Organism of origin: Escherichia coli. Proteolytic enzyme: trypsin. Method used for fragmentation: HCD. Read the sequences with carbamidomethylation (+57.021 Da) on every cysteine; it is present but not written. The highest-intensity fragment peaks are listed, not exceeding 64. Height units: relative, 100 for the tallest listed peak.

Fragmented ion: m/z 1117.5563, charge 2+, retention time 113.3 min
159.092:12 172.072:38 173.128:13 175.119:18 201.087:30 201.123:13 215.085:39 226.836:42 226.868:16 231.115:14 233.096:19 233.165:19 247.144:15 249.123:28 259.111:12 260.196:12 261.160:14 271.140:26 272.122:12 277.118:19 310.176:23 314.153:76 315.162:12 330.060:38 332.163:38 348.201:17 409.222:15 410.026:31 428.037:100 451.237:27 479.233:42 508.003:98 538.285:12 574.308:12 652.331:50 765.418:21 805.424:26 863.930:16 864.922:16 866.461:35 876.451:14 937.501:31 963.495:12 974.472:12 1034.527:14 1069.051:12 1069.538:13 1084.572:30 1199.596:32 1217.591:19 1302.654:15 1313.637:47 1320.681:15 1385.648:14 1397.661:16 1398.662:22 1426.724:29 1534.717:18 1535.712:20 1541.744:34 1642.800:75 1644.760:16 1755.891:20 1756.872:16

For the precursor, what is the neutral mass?
2233.098 Da, calculated as (m/z − 1.00728) × 2.

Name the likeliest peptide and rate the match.
1) MTVFITDLNDFATINEVYK, probability 0.99

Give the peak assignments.
310.18 y2
538.29 y4
652.33 y5
765.42 y6
866.46 y7
937.50 y8
1084.57 y9
1199.60 y10
1313.64 y11
1426.72 y12
1541.74 y13
1642.80 y14
1755.89 y15
233.10 b2
332.16 b3
479.23 b4
215.09 b2-H2O
314.15 b3-H2O
574.31 b5-H2O
451.24 a4

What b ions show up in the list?
b2, b3 and b4.

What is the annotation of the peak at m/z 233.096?
That peak, m/z 233.096, is b2: the first 2 residues (MT), charge 1+.